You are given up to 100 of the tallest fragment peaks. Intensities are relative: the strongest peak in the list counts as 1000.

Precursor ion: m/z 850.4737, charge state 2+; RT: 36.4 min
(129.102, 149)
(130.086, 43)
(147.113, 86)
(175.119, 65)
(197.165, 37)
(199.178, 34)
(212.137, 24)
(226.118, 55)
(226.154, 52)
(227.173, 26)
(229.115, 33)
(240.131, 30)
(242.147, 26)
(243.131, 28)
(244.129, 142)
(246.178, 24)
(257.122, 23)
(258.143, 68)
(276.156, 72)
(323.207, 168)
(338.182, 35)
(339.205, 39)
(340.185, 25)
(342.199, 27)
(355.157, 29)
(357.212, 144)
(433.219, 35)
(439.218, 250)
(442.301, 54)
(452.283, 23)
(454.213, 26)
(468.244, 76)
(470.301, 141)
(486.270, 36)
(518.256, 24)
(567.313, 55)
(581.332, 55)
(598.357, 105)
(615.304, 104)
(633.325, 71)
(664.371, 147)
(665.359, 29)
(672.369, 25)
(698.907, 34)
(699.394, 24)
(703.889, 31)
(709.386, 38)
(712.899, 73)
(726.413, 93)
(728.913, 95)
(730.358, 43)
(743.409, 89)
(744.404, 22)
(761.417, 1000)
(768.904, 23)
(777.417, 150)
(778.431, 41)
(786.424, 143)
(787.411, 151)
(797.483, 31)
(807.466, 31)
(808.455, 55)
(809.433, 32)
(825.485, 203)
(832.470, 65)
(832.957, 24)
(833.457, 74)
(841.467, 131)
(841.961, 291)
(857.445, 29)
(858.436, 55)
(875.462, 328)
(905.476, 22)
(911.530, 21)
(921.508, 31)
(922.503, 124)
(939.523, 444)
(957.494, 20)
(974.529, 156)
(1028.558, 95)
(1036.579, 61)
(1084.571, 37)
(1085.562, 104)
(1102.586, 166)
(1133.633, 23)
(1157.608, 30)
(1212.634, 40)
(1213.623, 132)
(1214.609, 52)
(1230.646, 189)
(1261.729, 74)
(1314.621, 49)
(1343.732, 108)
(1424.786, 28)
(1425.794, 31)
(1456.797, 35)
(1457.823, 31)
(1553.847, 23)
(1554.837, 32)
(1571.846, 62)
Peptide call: KDLLQQVNPPKYEK 0.99
Modifications: none; Monoisotopic mass: 1698.9305 Da; Backbone bonds with an ion: 13 of 13; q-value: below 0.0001; Observed mass: 1698.933 Da; Residues the ladder does not order: none
Peak labels:
761.417 y6
939.523 b8
875.462 y7
841.961 precursor-NH3++
439.218 y3
825.485 b7
1230.646 y10
323.207 PPK internal
1102.586 y9
974.529 y8
777.417 b13++
129.102 y1-H2O
664.371 y5
357.212 b3
786.424 y13++
244.129 b2
470.301 b4
1213.623 y10-NH3
841.467 precursor-H2O++
922.503 b8-NH3
1343.732 y11
598.357 b5
1085.562 y9-NH3
728.913 y12++
726.413 b6
743.409 y6-H2O
147.113 y1
1261.729 b11
712.899 b12++
276.156 y2
258.143 y2-H2O
1571.846 y13
1036.579 b9
226.118 b2-H2O
567.313 y4
581.332 b5-NH3
808.455 b7-NH3
858.436 y7-NH3
442.301 a4
226.154 PK internal
130.086 y1-NH3
1212.634 y10-H2O
339.205 b3-H2O
709.386 b6-NH3
1084.571 y9-H2O
486.270 PPKY internal
797.483 a7
807.466 b7-H2O
1425.794 b12 isotope
921.508 b8-H2O
703.889 b12-H2O++
857.445 y7-H2O
1424.786 b12
340.185 b3-NH3
672.369 y11++
257.122 QQ internal
452.283 b4-H2O
768.904 b13-NH3++
1133.633 b10
1553.847 b13
911.530 a8
957.494 y8-NH3

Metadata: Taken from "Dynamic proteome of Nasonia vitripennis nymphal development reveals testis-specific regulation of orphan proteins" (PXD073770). Taxon: Nasonia vitripennis. Digest: trypsin. Note that the instrument was Q Exactive HF.